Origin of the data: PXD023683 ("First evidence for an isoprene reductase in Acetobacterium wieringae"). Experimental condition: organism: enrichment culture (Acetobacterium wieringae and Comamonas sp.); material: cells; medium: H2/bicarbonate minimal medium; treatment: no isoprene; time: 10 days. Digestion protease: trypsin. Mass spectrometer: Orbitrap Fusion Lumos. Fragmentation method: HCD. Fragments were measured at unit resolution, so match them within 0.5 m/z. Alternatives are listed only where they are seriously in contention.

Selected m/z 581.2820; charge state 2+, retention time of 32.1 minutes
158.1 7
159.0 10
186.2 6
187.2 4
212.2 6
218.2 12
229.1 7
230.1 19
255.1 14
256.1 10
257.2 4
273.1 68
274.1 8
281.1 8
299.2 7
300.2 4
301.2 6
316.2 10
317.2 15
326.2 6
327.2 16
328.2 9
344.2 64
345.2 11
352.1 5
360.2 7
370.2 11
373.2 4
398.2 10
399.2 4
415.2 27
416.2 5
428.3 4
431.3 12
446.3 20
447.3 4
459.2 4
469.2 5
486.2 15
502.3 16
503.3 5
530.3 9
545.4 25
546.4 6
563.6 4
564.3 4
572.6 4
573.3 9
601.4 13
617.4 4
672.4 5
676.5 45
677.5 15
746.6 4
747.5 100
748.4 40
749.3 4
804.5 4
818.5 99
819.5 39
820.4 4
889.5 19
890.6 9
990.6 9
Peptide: (+43.01)-DNAAAMVEVAK (confidence 0.45)
Precursor neutral mass: 1160.549 Da
Matched peaks:
y2+	218.2
y3+	317.2
y4+	446.3
y5+	545.4
y6+	676.5
y7+	747.5
y8+	818.5
y9+	889.5
y10++	502.3
b1+	159.0
b2+	273.1
b3+	344.2
b4+	415.2
b5+	486.2
b6+	617.4
y4-H2O+	428.3
b2-H2O+	255.1
b3-H2O+	326.2
b3-NH3+	327.2
b4-NH3+	398.2
b5-NH3+	469.2
a3+	316.2
b4+ isotope	416.2
y4+ isotope	447.3
y5+ isotope	546.4
y6+ isotope	677.5
y7+ isotope	748.4
y8+ isotope	819.5
y9+ isotope	890.6